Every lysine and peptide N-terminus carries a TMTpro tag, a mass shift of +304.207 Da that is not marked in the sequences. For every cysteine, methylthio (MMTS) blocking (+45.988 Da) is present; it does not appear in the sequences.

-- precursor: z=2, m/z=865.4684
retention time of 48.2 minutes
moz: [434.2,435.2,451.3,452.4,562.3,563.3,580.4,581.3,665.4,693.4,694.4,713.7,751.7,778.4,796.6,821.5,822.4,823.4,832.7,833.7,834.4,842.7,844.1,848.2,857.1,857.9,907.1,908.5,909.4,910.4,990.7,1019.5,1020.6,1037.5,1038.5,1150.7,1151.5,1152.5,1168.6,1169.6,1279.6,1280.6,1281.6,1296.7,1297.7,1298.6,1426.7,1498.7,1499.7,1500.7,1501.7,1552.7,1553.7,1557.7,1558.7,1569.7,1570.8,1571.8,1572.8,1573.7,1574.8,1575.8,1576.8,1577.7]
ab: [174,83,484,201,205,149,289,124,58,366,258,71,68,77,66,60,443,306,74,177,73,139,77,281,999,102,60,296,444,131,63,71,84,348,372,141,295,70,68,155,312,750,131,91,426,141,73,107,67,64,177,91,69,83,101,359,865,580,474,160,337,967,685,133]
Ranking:
  EQMESQLEK [99%]
Elemental formula: C61[13C]14H126N14[15N]4O25S | Precursor error: +0.5 ppm | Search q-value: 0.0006 | From protein: Disks large homolog 5 (DLG5, Q8TDM6) | Residues: 584-592 | Taxon: Homo sapiens | Order taken from the database: Q6-L7
Assigned peaks: 451.3 is y1 | 909.4 is b5 | 822.4 is b4 | 693.4 is b3 or y3 | 1037.5 is y6 | 1279.6 is b8 | 908.5 is y5 | 1151.5 is y7-NH3 | 580.4 is y2 | 562.3 is b2 | 452.4 is y1 isotope | 434.2 is b1 | 1150.7 is b7 | 910.4 is b5 isotope | 581.3 is y2 isotope | 1296.7 is y8 | 1020.6 is y6-NH3 | 1152.5 is y7-NH3 isotope | 1168.6 is y7 | 821.5 is y4 | 665.4 is a3

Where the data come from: Biological source: Homo sapiens. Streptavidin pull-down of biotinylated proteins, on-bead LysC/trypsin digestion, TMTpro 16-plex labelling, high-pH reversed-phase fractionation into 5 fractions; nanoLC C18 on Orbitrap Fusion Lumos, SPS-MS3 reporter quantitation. Sample details: strain: neuroblastoma cell line expressing inducible ALK-BirA*; material: cells; extract: streptavidin pull-down of biotinylated proteins. Proteins were subjected to digestion with trypsin. Acquisition details: instrument Orbitrap Fusion Lumos, fragmentation CID. MS2 resolution: low (0.5 m/z tolerance).